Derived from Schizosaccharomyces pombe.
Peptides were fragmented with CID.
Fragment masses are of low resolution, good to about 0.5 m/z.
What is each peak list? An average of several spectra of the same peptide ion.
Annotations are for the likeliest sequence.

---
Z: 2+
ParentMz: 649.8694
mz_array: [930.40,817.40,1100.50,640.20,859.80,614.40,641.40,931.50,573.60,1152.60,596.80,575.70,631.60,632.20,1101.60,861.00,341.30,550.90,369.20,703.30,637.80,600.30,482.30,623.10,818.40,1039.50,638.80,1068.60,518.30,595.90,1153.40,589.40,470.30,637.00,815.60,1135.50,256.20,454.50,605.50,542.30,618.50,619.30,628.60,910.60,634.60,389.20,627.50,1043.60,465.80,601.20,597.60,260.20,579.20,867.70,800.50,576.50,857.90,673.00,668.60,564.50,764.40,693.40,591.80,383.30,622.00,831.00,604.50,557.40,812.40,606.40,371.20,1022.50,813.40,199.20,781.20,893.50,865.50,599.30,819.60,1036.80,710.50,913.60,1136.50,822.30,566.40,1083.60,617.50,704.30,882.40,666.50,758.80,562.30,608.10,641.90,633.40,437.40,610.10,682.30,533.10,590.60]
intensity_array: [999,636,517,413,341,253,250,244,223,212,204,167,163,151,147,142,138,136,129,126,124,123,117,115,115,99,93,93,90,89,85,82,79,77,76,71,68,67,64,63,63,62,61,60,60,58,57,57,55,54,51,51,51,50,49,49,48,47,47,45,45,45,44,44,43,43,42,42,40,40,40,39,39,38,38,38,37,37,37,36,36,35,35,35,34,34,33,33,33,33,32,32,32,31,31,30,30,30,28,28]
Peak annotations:
y(2) +IK 260.20
y(3) +E 389.20
y(4) +E 518.30
y(5) +A 589.40
y(6) +N 703.30
y(7) +N 817.40
y(8) +L 930.40
y(9) +I 1043.60
y(10) +G 1100.50
y(10)^2+ 550.90
y(11)^2+ +V 600.30
b(2) +VV 199.20
b(3) +G 256.20
b(4) +I 369.20
b(5) +L 482.30
b(7) +NN 710.50
b(9) +AE 910.60
b(10) +E 1039.50
b(11) +I 1152.60
y(3)-H2O 371.20
b(7)-NH3 693.40
b(8)-NH3 764.40
b(9)-NH3 893.50
b(10)-NH3 1022.50
b(11)-NH3 1135.50
a(4) 341.30
y(5) 13C 590.60
y(6) 13C 704.30
y(7) 13C 818.40
y(8) 13C 931.50
y(10) 13C 1101.60
b(11)-NH3 13C 1136.50
b(11) 13C 1153.40
Hits:
1. VVGILNNAEEIK | confident, 99%
PTMs: none; Molecular formula: C57H99N15O19; Calculated mass: 1297.7242 Da; Bond coverage: 11 of 11